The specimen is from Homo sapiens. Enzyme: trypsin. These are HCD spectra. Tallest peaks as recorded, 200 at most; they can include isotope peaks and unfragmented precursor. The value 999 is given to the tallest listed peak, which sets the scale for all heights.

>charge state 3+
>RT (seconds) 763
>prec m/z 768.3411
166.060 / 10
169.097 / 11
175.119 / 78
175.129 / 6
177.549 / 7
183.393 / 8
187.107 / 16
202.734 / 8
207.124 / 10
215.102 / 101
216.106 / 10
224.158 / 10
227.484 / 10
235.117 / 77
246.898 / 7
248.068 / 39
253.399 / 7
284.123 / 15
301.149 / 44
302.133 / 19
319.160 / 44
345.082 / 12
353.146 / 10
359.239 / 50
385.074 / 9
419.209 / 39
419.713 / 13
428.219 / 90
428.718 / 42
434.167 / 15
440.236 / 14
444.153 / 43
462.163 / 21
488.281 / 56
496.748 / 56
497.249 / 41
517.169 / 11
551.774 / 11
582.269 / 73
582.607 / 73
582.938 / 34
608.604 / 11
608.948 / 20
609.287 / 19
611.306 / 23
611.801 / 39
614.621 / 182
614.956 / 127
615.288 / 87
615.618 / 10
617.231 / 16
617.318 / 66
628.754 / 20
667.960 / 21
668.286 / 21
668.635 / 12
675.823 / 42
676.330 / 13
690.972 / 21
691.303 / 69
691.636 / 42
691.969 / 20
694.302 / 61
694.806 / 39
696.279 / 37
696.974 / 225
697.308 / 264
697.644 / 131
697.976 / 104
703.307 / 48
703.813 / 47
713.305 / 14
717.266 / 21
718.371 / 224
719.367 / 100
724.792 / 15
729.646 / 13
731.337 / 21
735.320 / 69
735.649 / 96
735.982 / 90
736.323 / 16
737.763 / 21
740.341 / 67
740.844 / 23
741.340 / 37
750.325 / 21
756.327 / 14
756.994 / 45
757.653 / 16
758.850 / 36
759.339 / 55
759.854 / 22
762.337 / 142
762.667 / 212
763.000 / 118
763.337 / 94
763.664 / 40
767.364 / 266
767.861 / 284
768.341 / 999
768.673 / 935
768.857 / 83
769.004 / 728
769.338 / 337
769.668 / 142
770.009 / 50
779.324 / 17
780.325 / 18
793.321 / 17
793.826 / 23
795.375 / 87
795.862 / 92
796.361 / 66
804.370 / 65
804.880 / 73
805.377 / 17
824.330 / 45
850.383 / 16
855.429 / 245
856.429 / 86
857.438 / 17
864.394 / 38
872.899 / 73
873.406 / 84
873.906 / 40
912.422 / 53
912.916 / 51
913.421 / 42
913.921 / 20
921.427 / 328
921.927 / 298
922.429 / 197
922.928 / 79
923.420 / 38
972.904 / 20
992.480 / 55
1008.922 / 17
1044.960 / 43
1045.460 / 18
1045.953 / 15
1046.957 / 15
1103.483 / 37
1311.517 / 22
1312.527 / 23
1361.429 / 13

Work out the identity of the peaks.
175.119 → y1+ +R
359.239 → y3+ +AL
488.281 → y4+ +E
617.318 → y5+ +E
718.371 → y6+ +T
855.429 → y7+ +H
428.219 → y7++
992.480 → y8+ +H
496.748 → y8++
611.306 → y10++ +TQ
675.823 → y11++ +E
740.341 → y12++ +E
804.370 → y13++ +Q
872.899 → y14++ +H
921.427 → y15++ +P
667.960 → y16+++ +C(+57.02)
1044.960 → y17++ +S
696.974 → y17+++
735.320 → y18+++ +D
215.102 → b2+ +VD
302.133 → b3+ +S
462.163 → b4+ +C(+57.02)
696.279 → b6+ +PH
824.330 → b7+ +Q
1311.517 → b11+
724.792 → b12++ +H
793.321 → b13++ +H
419.209 → y7-H2O++
551.774 → y9-H2O++
731.337 → y12-H2O++
795.375 → y13-H2O++
795.862 → y13-NH3++
864.394 → y14-NH3++
912.422 → y15-H2O++
284.123 → b3-H2O+
444.153 → b4-H2O+
187.107 → a2+
434.167 → a4+
762.337 → prec-H2O+++
768.341 → prec+++
207.124 → internal PH-CO
235.117 → internal PH
248.068 → internal SC(+57.02)
216.106 → b2+ 13C
419.713 → y7-H2O++ 13C
428.718 → y7++ 13C
497.249 → y8++ 13C
676.330 → y11++ 13C
697.308 → y17+++ 13C
697.644 → y17+++ 13C2
697.976 → y17+++ 13C3
735.649 → y18+++ 13C
735.982 → y18+++ 13C2
740.844 → y12++ 13C
741.340 → y12++ 13C2
762.667 → prec-H2O+++ 13C
763.000 → prec-H2O+++ 13C2
763.337 → prec-H2O+++ 13C3
768.673 → prec+++ 13C
769.004 → prec+++ 13C2
769.338 → prec+++ 13C3
793.826 → b13++ 13C
796.361 → y13-NH3++ 13C
856.429 → y7+ 13C
857.438 → y7+ 13C2
873.406 → y14++ 13C
873.906 → y14++ 13C2
912.916 → y15-H2O++ 13C
913.421 → y15-H2O++ 13C2
913.921 → y15-H2O++ 13C3
921.927 → y15++ 13C
922.429 → y15++ 13C2
922.928 → y15++ 13C3
1045.460 → y17++ 13C
1045.953 → y17++ 13C2
1312.527 → b11+ 13C

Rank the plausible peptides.
VDSC(+57.02)PHQEETQHHTEEALR (99%)